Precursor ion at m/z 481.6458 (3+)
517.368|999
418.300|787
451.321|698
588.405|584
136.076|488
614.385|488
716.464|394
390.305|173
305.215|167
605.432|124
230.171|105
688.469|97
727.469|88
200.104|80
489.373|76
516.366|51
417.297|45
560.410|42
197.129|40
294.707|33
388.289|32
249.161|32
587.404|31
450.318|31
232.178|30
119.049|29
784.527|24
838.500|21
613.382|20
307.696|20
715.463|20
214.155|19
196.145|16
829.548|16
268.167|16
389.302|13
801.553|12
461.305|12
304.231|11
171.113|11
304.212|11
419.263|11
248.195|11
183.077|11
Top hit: [+304.2071]-LVAQLYK[+304.2071]
Match probability: 0.99
PTMs: a TMTpro tag on the N-terminus and a TMTpro tag on K7 | Molecular formula: C56[13C]14H117N11[15N]4O16 | Calculated mass: 1441.9154 Da | Precursor error: +0.1 ppm | Cleavages seen: 6 of 6 | Source protein: Citrate synthase, mitochondrial (Cs, Q9CZU6) | Residues: 376-382 | Precursor neutral mass: 1441.916 Da | Residues the ladder does not order: none
Assignments: 136.076 immonium Y; 171.113 int. VA; 200.104 int. AQ; 305.215 intact tag; 307.696 y2++; 390.305 a1+; 418.300 b1+; 451.321 y1+; 489.373 a2+; 517.368 b2+; 560.410 a3+; 588.405 b3+; 614.385 y2+; 688.469 a4+; 716.464 b4+; 727.469 y3+; 801.553 a5+; 829.548 b5+; 838.500 y4-NH3+

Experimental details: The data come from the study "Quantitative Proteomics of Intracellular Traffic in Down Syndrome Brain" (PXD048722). The origin of the sample is Mus musculus. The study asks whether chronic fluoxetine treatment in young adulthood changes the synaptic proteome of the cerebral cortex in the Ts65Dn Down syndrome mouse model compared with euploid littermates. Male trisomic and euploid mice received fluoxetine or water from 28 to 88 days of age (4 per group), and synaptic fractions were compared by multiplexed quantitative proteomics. Peptides were generated by digestion with trypsin. The spectra were recorded on Orbitrap Fusion.